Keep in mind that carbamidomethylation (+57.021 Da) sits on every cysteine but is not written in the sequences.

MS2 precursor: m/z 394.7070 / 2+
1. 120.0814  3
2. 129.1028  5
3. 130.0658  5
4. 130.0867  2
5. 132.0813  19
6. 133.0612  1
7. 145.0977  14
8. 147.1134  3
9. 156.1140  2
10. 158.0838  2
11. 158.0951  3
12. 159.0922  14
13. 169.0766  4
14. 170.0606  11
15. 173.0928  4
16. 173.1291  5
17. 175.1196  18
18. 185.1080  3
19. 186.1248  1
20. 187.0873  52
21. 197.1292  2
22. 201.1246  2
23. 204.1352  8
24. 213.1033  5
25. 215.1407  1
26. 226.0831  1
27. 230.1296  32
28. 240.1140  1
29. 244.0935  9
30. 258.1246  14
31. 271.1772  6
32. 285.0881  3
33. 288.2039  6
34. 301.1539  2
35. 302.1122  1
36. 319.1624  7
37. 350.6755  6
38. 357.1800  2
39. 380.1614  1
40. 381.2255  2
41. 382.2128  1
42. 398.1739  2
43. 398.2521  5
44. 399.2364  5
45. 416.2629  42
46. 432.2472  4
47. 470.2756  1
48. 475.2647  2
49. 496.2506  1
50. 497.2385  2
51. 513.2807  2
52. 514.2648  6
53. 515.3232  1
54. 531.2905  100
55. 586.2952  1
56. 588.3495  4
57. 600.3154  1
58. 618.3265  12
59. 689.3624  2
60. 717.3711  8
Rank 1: AWDQLR
Est. probability: 99%
Next best: -
Molecular formula: C35H53N11O10
Calculated monoisotopic mass: 787.3977 Da
Intensity explained: 58%
From protein: Coiled-coil domain-containing protein 120 (CCDC120, Q96HB5)
Position in protein: 245-250
Species: Homo sapiens
Observed mass: 787.399 Da
Assignments: y4 531.2905; y3 416.2629; a2 230.1296; y1 175.1196; imm(W) 159.0922; b2 258.1246; internal DQ 244.0935; y5 717.3711; y2 288.2039; y5-NH3^2 350.6755; y4-NH3 514.2648; y2-NH3 271.1772; y3-H2O 398.2521; y3-NH3 399.2364; y1-NH3 158.0951; y4-H2O 513.2807; internal DQL 357.1800; internal WD 302.1122; b2-H2O 240.1140

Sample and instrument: In terms of species, the sample is from Homo sapiens. The proteins underwent trypsin digestion. Dissociation method: HCD.